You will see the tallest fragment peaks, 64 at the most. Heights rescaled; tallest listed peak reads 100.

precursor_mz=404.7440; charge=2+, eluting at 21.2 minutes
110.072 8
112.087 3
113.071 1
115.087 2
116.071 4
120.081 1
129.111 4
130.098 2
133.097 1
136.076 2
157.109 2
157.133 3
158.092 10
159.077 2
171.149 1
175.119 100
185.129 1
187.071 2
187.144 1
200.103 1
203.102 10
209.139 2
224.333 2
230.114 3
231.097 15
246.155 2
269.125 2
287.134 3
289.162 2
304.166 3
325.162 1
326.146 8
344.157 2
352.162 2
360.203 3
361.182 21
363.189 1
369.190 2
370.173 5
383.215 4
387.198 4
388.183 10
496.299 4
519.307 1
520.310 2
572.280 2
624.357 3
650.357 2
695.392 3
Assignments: y1 +R at 175.12, y2 +A at 246.16, y3 +H at 383.22, y4 +I at 496.30, y5 +Q at 624.36, y6 +A at 695.39, b2 +LA at 185.13, y1-H2O at 157.11, y1-NH3 at 158.09, y5-NH3++ at 304.17, a2 at 157.13, internal AQ at 200.10, immonium H at 110.07, immonium R-NH3 at 112.09
Leading candidate: LAQIHAR, probability 0.95
PTMs: none | Theoretical neutral mass: 807.4715 Da | Precursor mass error: +2.4 ppm | Backbone bonds with an ion: 6 of 6 | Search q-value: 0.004 | Termini: one end was not made by the enzyme

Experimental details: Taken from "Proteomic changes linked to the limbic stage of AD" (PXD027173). Source species: Homo sapiens. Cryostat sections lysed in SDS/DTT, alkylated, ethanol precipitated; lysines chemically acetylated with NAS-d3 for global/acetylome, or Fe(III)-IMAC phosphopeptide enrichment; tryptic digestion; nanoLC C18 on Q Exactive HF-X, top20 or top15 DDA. Recorded for this sample: material: brain tissue, entorhinal cortex; clinical group: Alzheimer's disease (Braak stage III-IV); extract: NAS-d3 chemical acetylation, unenriched peptides (global proteome and acetylome). The digestion used trypsin. Ion dissociation was performed by HCD.